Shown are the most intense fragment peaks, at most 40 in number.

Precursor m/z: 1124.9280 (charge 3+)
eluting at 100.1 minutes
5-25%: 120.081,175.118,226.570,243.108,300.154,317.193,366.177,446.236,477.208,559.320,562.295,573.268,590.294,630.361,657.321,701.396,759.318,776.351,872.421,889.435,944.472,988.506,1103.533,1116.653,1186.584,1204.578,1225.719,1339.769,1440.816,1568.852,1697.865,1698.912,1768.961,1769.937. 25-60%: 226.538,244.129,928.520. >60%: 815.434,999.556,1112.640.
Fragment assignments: 120.081 is F immonium, 175.118 is y1, 243.108 is internal NQ, 300.154 is internal IGE, 317.193 is y3, 446.236 is y4, 477.208 is b4, 559.320 is y5, 562.295 is a5, 573.268 is b5-NH3, 590.294 is b5, 630.361 is y6, 701.396 is y7, 776.351 is b7, 815.434 is y8, 872.421 is b8-NH3, 889.435 is b8, 928.520 is y9, 988.506 is b9, 999.556 is y10, 1103.533 is b10, 1112.640 is y11, 1186.584 is b11-H2O, 1204.578 is b11, 1225.719 is y12, 1339.769 is y13, 1440.816 is y14, 1568.852 is y15, 1768.961 is y17
Sequence: FSNQIGEIVDTISSIAEQTNLLALNAAIEAAR 99%
Mods: none
Molecular formula: C146H242N40O51
Monoisotopic mass: 3371.7573 Da
Protein's organism: Fervidobacterium pennivorans
Order taken from the database: F1-Q4, G6-E7, I12-I15, A16-E17

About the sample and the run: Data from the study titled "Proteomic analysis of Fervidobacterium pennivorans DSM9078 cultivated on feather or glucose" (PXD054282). The sample originates from Fervidobacterium pennivorans DSM 9078. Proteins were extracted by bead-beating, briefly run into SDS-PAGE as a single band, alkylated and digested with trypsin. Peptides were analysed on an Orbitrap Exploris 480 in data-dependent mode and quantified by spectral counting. Conditions of this sample: strain: DSM 9078; genome: CP003260. The proteins were cleaved with trypsin. The data come from Orbitrap Exploris 480.